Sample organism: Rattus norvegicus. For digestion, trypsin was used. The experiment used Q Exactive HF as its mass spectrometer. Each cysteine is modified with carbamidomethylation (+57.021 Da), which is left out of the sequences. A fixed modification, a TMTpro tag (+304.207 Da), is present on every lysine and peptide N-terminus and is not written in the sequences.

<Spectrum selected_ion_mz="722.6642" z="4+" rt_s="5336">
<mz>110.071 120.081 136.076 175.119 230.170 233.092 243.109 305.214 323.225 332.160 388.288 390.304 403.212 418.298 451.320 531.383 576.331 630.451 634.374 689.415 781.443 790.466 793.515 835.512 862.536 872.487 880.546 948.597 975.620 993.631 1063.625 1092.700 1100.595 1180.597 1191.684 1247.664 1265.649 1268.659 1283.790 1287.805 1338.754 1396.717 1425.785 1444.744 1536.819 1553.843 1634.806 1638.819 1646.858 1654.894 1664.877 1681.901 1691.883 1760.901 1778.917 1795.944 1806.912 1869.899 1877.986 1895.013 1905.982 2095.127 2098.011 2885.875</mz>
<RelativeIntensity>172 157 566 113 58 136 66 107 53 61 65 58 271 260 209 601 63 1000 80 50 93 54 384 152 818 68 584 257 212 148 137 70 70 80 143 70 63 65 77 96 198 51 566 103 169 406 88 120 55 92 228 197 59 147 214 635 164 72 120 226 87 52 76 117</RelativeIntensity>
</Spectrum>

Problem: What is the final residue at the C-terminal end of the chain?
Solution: Arginine (R)

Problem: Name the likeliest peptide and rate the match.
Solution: ILVYSLVNQQSFQDIKPMR
Est. probability: 99%

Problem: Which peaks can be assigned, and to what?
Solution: 175.119 (y1); 403.212 (y3); 835.512 (y4); 948.597 (y5); 1063.625 (y6); 1191.684 (y7); 1338.754 (y8); 1425.785 (y9); 1553.843 (y10); 1681.901 (y11); 1795.944 (y12); 1895.013 (y13); 2095.127 (y15); 418.298 (b1); 531.383 (b2); 630.451 (b3); 793.515 (b4); 880.546 (b5); 993.631 (b6); 1092.700 (b7); 1536.819 (y10-NH3); 1664.877 (y11-NH3); 1778.917 (y12-NH3); 1877.986 (y13-NH3); 862.536 (b5-H2O); 975.620 (b6-H2O); 390.304 (a1); 243.109 (int(NQ)); 120.081 (imm. F); 136.076 (imm. Y); 305.214 (tag ion)

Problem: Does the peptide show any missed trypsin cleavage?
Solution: No site was missed.